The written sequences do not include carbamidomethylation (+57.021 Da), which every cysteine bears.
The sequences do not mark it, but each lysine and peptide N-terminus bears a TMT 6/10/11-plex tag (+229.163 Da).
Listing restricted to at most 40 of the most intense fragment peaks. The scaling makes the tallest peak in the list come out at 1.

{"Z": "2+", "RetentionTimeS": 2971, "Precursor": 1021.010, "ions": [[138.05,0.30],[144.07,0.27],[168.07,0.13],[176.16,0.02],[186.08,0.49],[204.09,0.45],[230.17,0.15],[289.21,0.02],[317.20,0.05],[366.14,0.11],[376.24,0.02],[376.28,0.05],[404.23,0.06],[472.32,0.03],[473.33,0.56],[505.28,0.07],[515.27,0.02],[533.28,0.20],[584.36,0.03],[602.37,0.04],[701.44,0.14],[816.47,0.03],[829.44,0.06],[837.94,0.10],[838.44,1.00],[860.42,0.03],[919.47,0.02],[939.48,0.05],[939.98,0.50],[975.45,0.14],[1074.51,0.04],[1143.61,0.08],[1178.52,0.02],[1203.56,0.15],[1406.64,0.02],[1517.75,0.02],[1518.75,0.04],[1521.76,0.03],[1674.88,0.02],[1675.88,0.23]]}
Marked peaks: 376.28 y1 +K | 473.33 y2 +P | 602.37 y3 +E | 701.44 y4 +V | 816.47 y5 +D | 1143.61 y8 +PTE | 317.20 b1 +S | 404.23 b2 +S | 533.28 b3 +E | 860.42 b6 +PTE | 975.45 b7 +D | 1074.51 b8 +V | 1203.56 b9 +E | 584.36 y3-H2O | 515.27 b3-H2O | 289.21 a1 | 376.24 a2 | 505.28 a3 | 138.05 oxonium HexNAc fragment | 144.07 oxonium HexNAc fragment | 168.07 oxonium HexNAc-2H2O | 186.08 oxonium HexNAc-H2O | 204.09 oxonium HexNAc | 366.14 oxonium HexHexNAc | 838.44 Y0^2+ | 939.98 Y1^2+ | 1675.88 Y0 | 230.17 intact tag
Top candidate: SSEPTEDVEPK plus O-linked sugar of composition HexNAc1Hex1 (+365.132 Da), site not determined
Estimated confidence: 0.90
Observed mass: 2040.005 Da

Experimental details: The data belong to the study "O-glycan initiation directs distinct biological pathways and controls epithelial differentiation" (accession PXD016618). Derived from Homo sapiens. The sample: run type: fraction series; strain: HaCaT; material: keratinocyte cell line; extract: Jacalin lectin enriched desialylated O-glycopeptides; method: TMT10plex, Orbitrap Fusion, HCD/ETD; mixed conditions: wild type, GALNT1 knockout, GALNT2 knockout, GALNT3 knockout (three clones each); fraction: high pH wash. Enzyme: trypsin.